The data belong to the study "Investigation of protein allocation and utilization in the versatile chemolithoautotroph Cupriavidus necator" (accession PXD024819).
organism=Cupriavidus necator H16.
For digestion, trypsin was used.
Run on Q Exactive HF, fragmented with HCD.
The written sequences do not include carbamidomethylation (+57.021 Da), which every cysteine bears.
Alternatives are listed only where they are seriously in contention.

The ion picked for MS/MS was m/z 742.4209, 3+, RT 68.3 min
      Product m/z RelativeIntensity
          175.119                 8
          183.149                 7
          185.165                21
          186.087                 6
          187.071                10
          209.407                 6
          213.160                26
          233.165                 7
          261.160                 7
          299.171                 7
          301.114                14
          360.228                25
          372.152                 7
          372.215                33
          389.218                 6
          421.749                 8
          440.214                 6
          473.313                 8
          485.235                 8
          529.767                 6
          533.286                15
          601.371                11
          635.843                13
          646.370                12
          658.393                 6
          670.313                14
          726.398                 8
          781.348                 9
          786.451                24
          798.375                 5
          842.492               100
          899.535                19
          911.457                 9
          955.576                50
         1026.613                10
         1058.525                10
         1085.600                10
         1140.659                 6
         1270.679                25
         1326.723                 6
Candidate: VLFLQGGAIGENAIVPLNLMR
P(correct): 99%
Error: +0.3 ppm
Intensity explained: 84%
Bond coverage: 15 of 20
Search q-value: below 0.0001
Taxon: Cupriavidus necator
Residues the ladder does not order: V1-L2, G7-A8, G10-E11, N18-M20
Peak identities:
y1+	175.119
a2+	185.165
int. QG	186.087
int. GE	187.071
b2+	213.160
int. LF-CO	233.165
int. LF	261.160
int. LQG	299.171
int. GEN	301.114
b3+	360.228
int. GENA	372.152
y6++	372.215
int. FLQ	389.218
y7++	421.749
b4+	473.313
y4+	533.286
b5+	601.371
y5+	646.370
b6+	658.393
y6-NH3+	726.398
b8+	786.451
y7+	842.492
b9+	899.535
y8+	955.576
y9+	1026.613
b11+	1085.600
y10+	1140.659
b13+	1270.679
y12+	1326.723